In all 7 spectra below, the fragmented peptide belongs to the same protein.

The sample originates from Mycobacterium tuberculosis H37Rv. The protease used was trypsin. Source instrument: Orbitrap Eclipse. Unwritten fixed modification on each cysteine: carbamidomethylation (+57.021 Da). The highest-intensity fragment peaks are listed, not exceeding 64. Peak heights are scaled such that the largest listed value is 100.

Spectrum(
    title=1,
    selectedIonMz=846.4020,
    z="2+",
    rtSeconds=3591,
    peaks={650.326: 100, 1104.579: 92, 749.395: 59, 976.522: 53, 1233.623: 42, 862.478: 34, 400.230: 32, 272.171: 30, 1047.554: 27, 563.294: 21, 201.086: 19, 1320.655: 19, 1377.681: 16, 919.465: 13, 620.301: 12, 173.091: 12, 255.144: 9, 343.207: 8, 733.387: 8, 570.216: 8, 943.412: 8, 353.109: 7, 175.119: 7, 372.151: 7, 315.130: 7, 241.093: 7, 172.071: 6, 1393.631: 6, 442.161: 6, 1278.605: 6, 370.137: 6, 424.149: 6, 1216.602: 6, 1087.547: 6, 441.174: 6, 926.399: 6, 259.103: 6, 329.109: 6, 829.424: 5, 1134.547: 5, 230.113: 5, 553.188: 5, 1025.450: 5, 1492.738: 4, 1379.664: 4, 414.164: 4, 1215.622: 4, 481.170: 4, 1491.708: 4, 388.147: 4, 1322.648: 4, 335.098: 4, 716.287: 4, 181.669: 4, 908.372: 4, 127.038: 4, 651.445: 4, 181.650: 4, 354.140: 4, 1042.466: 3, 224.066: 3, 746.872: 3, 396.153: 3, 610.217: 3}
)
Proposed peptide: AENGSEGANLVSYGAPR (0.99)
Labelled peaks: 650.326: y6; 1104.579: y11; 749.395: y7; 976.522: y9; 1233.623: y12; 862.478: y8; 400.230: y4; 272.171: y2; 1047.554: y10; 563.294: y5; 201.086: b2; 1320.655: y13; 1377.681: y14; 173.091: a2; 255.144: y2-17; 343.207: y3; 570.216: b6-18; 943.412: b10; 175.119: y1; 372.151: b4; 315.130: b3; 241.093: internal NGS-18; 172.071: internal NG; 442.161: b5-17; 1216.602: y12-17; 1087.547: y11-17; 441.174: b5-18; 259.103: internal NGS; 1025.450: b11-17; 1215.622: y12-18; 1491.708: y15; 388.147: internal ENGS; 716.287: b8; 354.140: b4-18
Apparently also in the isolation window: SAAADGSSQWISSEAAR [z=2] - 230.113: b3; 620.301: y6; 733.387: y7; 919.465: y8; 1134.547: y10; 1278.605: y12; 1393.631: y13

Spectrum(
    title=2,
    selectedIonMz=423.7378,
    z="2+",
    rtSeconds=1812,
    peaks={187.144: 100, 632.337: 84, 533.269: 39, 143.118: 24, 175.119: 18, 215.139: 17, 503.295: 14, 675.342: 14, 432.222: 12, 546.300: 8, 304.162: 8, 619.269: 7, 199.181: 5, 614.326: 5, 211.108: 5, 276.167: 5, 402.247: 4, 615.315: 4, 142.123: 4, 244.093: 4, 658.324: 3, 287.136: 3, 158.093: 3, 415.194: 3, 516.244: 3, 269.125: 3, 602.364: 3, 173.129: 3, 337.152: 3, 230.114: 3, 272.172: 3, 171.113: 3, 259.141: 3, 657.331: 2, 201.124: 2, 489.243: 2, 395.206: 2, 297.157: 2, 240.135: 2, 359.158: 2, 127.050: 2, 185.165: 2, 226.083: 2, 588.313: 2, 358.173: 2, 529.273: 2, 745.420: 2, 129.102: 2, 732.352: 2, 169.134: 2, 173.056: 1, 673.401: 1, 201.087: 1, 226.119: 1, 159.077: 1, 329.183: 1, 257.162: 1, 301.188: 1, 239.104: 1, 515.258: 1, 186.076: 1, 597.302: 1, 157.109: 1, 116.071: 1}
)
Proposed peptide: TIVTGAER (0.99)
Labelled peaks: 187.144: a2; 632.337: y6; 533.269: y5; 175.119: y1; 215.139: b2; 432.222: y4; 304.162: y2; 614.326: y6-18; 615.315: y6-17; 287.136: y2-17; 158.093: y1-17; 415.194: y4-17; 516.244: y5-17; 173.129: internal VT-28; 230.114: internal TGA; 201.124: internal VT; 359.158: internal TGAE; 358.173: y3-17; 745.420: y7; 201.087: internal AE; 159.077: internal TG; 329.183: internal VTGA; 515.258: y5-18; 157.109: y1-18

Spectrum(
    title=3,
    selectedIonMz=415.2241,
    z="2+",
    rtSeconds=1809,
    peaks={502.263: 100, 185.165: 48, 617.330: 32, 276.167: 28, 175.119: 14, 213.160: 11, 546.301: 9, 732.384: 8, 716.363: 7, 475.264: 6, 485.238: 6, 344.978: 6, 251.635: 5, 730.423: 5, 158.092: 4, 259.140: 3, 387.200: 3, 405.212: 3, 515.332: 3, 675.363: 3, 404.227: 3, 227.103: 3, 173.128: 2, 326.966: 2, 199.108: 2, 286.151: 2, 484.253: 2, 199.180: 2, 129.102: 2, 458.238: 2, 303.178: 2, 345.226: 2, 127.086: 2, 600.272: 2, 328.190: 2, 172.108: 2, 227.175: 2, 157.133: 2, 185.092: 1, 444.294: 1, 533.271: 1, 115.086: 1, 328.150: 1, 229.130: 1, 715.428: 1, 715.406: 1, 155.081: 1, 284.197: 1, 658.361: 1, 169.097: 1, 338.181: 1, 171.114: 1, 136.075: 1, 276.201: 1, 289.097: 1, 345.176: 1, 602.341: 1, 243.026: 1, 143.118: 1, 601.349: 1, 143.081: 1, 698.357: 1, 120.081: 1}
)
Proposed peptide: IVDPETR (0.99)
Labelled peaks: 502.263: y4; 185.165: a2; 276.167: y2; 175.119: y1; 213.160: b2; 716.363: y6; 485.238: y4-17; 251.635: y4(2+); 158.092: y1-17; 259.140: y2-17; 387.200: y3-18; 405.212: y3; 227.103: internal PE; 199.108: internal PE-28; 484.253: y4-18; 600.272: y5-17; 328.190: b3; 328.150: internal PET; 698.357: y6-18

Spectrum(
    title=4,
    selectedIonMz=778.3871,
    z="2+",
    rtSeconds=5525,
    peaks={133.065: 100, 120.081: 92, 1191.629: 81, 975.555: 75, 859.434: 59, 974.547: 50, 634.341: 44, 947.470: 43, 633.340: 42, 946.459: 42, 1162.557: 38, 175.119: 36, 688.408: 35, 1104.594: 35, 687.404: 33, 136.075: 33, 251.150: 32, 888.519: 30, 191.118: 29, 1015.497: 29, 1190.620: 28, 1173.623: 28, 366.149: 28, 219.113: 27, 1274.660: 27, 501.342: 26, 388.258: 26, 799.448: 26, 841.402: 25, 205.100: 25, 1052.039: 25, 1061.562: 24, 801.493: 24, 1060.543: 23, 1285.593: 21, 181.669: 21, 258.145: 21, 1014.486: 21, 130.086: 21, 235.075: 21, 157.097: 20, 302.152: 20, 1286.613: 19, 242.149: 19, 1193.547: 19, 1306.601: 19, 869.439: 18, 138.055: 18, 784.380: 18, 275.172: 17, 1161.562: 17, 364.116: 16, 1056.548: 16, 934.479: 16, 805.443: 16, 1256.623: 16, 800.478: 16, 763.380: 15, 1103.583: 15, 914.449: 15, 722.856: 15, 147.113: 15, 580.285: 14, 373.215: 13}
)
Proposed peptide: FAM[Oxidation]SESSLADLLQK (0.99)
Labelled peaks: 120.081: immonium F; 974.547: y9; 687.404: y6; 191.118: a2; 1190.620: y11; 366.149: b3; 219.113: b2; 501.342: y4; 388.258: y3; 258.145: y2-17; 130.086: y1-17; 302.152: b3-64; 275.172: y2; 364.116: internal M[Oxidation]SE; 800.478: y7; 1103.583: y10; 147.113: y1

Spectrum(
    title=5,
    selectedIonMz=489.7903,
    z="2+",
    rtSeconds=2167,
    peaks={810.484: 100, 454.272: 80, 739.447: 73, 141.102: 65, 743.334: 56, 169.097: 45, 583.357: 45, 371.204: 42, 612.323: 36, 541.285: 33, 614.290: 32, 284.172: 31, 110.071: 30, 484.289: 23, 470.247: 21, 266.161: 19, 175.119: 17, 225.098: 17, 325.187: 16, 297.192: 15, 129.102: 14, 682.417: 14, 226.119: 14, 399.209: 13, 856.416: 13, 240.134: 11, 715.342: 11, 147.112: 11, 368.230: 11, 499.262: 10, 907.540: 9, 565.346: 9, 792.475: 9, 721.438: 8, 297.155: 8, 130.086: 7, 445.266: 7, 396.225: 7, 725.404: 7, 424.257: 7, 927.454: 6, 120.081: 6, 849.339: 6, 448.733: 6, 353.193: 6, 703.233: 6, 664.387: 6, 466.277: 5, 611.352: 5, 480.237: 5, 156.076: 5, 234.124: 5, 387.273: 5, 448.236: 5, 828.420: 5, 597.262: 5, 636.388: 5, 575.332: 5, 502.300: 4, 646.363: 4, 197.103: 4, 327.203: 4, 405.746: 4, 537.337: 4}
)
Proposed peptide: APAGVVLSHK (0.99)
Labelled peaks: 810.484: y8; 454.272: y9(2+); 739.447: y7; 141.102: a2; 169.097: b2; 583.357: y5; 371.204: y3; 284.172: y2; 110.071: immonium H; 484.289: y4; 266.161: y2-18; 225.098: internal SH; 325.187: internal PAGV; 129.102: y1-18; 226.119: internal PAG; 240.134: b3; 147.112: y1; 368.230: a5; 907.540: y9; 565.346: y5-18; 792.475: y8-18; 721.438: y7-18; 297.155: b4; 130.086: y1-17; 445.266: y9-18(2+); 396.225: b5; 424.257: internal PAGVV; 353.193: y3-18; 466.277: y4-18; 197.103: internal SH-28; 327.203: internal AGVV; 405.746: y8(2+); 537.337: internal PAGVVL
Apparently also in the isolation window: RVDQDELAAASHR [z=3] - 175.119: y1; 399.209: y3; 470.247: y4; 499.262: b4; 541.285: y5; 612.323: y6; 614.290: b5; 725.404: y7; 743.334: b6; 856.416: b7; 927.454: b8

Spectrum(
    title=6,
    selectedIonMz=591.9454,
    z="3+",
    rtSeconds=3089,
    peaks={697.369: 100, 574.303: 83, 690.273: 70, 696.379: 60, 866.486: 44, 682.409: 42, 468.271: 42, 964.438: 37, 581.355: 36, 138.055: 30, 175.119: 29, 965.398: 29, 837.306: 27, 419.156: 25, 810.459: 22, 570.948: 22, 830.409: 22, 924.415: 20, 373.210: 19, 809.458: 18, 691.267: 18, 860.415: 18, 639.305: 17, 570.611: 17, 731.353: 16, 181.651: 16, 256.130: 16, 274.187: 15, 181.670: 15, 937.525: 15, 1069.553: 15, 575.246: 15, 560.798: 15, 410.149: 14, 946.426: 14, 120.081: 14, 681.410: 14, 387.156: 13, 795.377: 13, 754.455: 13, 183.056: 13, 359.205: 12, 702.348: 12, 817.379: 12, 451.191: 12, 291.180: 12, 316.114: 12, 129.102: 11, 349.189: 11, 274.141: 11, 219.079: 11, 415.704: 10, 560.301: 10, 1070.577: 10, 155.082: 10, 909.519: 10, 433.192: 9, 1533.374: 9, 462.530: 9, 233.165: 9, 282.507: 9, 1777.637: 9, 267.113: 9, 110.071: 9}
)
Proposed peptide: RTSDDDM[Oxidation]AGLDLGHVR (0.99)
Labelled peaks: 690.273: b6; 696.379: y6; 866.486: y8; 468.271: y4; 581.355: y5; 175.119: y1; 837.306: b7; 419.156: b7(2+); 570.948: precursor-64(3+) 13C; 809.458: y7; 570.611: precursor-64(3+); 274.187: y2; 937.525: y9; 575.246: b5; 410.149: b7-18(2+); 291.180: y5(2+); 110.071: immonium H

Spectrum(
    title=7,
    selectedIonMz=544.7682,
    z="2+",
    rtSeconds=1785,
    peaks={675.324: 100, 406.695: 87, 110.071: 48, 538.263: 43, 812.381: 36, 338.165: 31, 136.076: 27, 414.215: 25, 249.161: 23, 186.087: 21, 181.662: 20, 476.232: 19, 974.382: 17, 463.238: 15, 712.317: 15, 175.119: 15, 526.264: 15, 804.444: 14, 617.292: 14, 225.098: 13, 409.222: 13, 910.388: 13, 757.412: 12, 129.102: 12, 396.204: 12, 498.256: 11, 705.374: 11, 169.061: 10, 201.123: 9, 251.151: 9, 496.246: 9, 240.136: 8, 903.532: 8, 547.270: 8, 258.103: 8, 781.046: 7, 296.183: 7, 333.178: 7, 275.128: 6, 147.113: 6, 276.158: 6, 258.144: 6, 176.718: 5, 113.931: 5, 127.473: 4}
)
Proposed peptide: YLHHEFSR (0.99)
Labelled peaks: 675.324: y5; 406.695: y6(2+); 110.071: immonium H; 538.263: y4; 812.381: y6; 338.165: y5(2+); 136.076: immonium Y; 414.215: b3; 249.161: a2; 463.238: y7(2+); 175.119: y1; 409.222: y3; 396.204: b3-18; 251.151: internal LH; 275.128: internal HH

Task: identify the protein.
4-hydroxyphenylalkanoate adenylyltransferase (fadD29, P95141).

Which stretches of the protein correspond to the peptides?
FAMSESSLADLLQK (36-49), APAGVVLSHK (217-226), RTSDDDMAGLDLGHVR (316-331), TIVTGAER (332-339), AENGSEGANLVSYGAPR (402-418), IVDPETR (424-430), YLHHEFSR (607-614).

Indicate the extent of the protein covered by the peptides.
Sequence coverage: 80/619 residues, 13%.